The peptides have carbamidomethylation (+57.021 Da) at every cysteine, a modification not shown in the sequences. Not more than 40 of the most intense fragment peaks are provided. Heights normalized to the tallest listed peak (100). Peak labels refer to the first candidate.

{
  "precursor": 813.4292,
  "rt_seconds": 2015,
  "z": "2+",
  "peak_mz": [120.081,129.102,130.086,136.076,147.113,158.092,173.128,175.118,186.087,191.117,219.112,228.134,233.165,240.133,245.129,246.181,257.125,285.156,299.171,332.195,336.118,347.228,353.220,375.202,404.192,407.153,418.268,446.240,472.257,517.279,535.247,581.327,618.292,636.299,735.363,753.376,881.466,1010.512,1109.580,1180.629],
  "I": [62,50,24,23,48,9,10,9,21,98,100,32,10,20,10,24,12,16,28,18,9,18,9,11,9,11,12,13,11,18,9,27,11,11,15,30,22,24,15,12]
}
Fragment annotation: 147.113 = y1, 246.181 = y2, 347.228 = y3, 418.268 = y4, 581.327 = y5, 753.376 = y7, 881.466 = y8, 1010.512 = y9, 1109.580 = y10, 1180.629 = y11, 219.112 = b2, 332.195 = b3, 446.240 = b4, 517.279 = b5, 129.102 = y1-H2O, 130.086 = y1-NH3, 735.363 = y7-H2O, 191.117 = a2, 158.092 = internal-NA-CO, 186.087 = internal-NA, 228.134 = internal-LN, 285.156 = internal-NAV, 299.171 = internal-LNA, 336.118 = internal-GDY, 375.202 = internal-FLN, 407.153 = internal-GDYA, 120.081 = F immonium, 136.076 = Y immonium
Suggested sequence: AFLNAVEKGDYATVK, very strong, 99%
Modified residues: none

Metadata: The method of fragmentation was HCD. Source: synthetic peptides.